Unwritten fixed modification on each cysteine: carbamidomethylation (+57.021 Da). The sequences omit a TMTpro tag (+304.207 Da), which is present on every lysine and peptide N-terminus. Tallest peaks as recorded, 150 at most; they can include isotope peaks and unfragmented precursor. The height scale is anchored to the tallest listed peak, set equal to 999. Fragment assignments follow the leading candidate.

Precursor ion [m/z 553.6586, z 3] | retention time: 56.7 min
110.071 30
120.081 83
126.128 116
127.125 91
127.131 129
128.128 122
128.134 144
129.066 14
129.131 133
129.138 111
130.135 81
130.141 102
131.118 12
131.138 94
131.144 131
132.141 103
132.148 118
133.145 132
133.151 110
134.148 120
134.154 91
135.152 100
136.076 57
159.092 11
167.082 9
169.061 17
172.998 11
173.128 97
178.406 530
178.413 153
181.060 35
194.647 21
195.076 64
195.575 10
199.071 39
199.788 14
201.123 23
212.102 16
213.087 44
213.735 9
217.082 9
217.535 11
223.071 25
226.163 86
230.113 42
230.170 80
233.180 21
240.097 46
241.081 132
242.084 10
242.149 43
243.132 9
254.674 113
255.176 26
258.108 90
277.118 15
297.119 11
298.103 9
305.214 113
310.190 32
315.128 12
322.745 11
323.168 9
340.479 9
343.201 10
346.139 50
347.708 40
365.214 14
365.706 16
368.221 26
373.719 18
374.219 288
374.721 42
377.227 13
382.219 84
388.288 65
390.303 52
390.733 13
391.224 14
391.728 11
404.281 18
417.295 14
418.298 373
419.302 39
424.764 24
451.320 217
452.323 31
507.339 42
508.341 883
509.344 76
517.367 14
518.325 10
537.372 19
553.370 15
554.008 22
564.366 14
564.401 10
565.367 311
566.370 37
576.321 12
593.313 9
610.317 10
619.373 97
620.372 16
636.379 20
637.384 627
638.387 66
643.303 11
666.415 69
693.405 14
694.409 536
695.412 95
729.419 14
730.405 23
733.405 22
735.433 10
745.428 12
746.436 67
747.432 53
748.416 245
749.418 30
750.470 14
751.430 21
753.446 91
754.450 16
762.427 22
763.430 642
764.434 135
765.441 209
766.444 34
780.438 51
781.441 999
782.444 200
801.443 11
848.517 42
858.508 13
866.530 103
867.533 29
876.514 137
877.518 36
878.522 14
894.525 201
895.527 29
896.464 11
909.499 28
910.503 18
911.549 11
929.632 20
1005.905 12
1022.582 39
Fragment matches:
120.08 → imm. F
126.13 → tag reporter
127.13 → tag reporter
127.13 → tag reporter
128.13 → tag reporter
128.13 → tag reporter
129.13 → tag reporter
129.14 → tag reporter
130.14 → tag reporter
130.14 → tag reporter
131.14 → tag reporter
131.14 → tag reporter
132.14 → tag reporter
132.15 → tag reporter
133.15 → tag reporter
133.15 → tag reporter
134.15 → tag reporter
134.15 → tag reporter
135.15 → tag reporter
173.13 → int. SI-CO
199.07 → int. ES-H2O
201.12 → int. SI
217.08 → int. ES
226.16 → y1++
230.11 → int. QE-CO
240.10 → int. QE-H2O
242.15 → int. IQ
254.67 → y2++
255.18 → y2++ iso1
258.11 → int. QE
277.12 → int. FE
297.12 → int. QEG-H2O
305.21 → whole tag
310.19 → y3-H2O++
315.13 → int. QEG
374.22 → y4-H2O++
374.72 → y4-H2O++ iso1
390.30 → a1
418.30 → b1
419.30 → b1 iso1
451.32 → y1
452.32 → y1 iso1
508.34 → y2
509.34 → y2 iso1
537.37 → a2
565.37 → b2
566.37 → b2 iso1
619.37 → y3-H2O
620.37 → y3-H2O iso1
637.38 → y3
638.39 → y3 iso1
666.42 → a3
694.41 → b3
695.41 → b3 iso1
747.43 → y4-H2O
748.42 → y4-NH3
749.42 → y4-NH3 iso1
753.45 → a4
754.45 → a4 iso1
763.43 → b4-H2O
764.43 → b4-H2O iso1
765.44 → y4
766.44 → y4 iso1
781.44 → b4
782.44 → b4 iso1
866.53 → a5
867.53 → a5 iso1
876.51 → b5-H2O
877.52 → b5-H2O iso1
878.52 → b5-H2O iso2
894.53 → b5
895.53 → b5 iso1
1022.58 → b6
Call: LFESIQEGK (near certain, 99%)
Calculated mass: 1657.9536 Da; Matched intensity: 80%; Bonds covered: 8 of 8; Residues the ladder does not order: none

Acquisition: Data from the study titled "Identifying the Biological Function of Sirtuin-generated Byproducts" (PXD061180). Sample: Homo sapiens. Recorded for this sample: strain: HCT116; material: cell lysate; extract: soluble fraction after 48-58 °C heat gradient; multiplexed treatments: water control, O-acetyl-ADP-ribose, ADP-ribose, nicotinamide, NAD, AMP (1 mM each). Protein digestion was performed with trypsin. Run on Orbitrap Fusion Lumos, fragmented with HCD.